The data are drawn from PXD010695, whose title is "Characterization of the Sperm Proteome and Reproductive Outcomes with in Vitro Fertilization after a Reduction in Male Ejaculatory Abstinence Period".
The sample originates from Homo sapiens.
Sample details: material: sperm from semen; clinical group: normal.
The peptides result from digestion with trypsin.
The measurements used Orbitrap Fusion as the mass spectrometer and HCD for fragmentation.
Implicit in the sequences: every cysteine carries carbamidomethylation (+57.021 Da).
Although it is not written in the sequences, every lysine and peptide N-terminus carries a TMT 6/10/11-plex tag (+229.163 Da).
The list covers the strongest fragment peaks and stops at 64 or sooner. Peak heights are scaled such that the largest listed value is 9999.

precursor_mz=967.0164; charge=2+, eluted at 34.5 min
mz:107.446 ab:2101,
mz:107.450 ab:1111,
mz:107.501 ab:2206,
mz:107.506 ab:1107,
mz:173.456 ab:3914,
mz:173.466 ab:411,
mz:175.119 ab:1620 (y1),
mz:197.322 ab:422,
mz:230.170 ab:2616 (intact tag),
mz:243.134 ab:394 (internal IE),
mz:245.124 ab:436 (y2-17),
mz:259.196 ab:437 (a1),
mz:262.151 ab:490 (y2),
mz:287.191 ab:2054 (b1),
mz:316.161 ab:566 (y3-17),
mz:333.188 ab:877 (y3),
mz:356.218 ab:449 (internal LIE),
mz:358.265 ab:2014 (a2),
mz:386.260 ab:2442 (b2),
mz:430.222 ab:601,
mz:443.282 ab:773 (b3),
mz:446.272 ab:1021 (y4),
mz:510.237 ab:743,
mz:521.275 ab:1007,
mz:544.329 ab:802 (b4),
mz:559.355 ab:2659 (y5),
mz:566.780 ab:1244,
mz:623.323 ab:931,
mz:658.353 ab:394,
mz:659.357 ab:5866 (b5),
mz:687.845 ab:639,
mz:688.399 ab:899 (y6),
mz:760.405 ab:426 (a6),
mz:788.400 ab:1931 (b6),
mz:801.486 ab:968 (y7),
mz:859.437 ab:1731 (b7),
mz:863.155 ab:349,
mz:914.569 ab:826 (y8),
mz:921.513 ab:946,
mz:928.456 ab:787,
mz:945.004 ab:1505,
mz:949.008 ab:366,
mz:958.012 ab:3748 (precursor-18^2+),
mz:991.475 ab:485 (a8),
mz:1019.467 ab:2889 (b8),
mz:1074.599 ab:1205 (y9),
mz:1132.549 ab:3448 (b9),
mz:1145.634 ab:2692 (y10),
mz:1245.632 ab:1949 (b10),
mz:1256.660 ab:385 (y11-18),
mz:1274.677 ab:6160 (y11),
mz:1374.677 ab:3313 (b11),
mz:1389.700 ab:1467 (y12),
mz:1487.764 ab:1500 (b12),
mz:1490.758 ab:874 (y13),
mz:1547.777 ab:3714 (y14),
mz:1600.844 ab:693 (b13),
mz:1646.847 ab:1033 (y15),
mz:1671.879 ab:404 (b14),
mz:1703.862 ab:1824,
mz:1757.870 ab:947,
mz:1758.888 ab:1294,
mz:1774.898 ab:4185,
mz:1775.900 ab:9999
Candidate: GVGTDEACLIEILASR
Assignment confidence: firm, 99%
Next best: none
Chemical formula: C79[13C]4H142N21[15N]O28S | Calculated mass: 1932.0189 Da | Precursor error: -0.3 ppm | Source protein: Annexin A11 (ANXA11, P50995) | Location: 287-302 | Residues whose order the peaks leave open: none